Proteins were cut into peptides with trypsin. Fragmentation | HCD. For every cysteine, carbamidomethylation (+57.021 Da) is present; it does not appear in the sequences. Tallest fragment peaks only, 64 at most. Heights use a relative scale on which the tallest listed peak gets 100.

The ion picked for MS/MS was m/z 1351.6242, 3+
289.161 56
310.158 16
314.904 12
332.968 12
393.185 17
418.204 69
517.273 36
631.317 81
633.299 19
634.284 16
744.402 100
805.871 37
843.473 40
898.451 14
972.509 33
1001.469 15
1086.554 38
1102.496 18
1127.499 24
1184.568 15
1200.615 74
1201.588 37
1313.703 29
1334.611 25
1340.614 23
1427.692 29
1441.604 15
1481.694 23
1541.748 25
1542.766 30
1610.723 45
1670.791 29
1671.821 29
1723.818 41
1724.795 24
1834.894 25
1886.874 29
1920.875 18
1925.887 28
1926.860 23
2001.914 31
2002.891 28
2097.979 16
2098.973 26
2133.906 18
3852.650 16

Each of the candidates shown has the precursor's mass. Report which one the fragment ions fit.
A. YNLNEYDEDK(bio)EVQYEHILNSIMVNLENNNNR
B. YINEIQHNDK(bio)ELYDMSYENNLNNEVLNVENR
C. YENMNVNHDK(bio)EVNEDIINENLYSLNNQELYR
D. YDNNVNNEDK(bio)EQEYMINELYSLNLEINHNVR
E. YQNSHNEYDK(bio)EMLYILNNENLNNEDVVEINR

B fits best. b and y ions matched to peaks: 2 for A, 22 for B, 0 for C, 0 for D and 3 for E.

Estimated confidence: probable
Fragment assignments: y2 = 289.16; y3 = 418.20; y4 = 517.27; y5 = 631.32; y6 = 744.40; y7 = 843.47; y8 = 972.51; y9 = 1086.55; y10 = 1200.62; y11 = 1313.70; y13 = 1541.75; y14 = 1670.79; y16 = 1920.88; b7 = 898.45; b9 = 1127.50; b10 = 1481.69; b11 = 1610.72; b11^2 = 805.87; b12 = 1723.82; b13 = 1886.87; b14 = 2001.91; b14^2 = 1001.47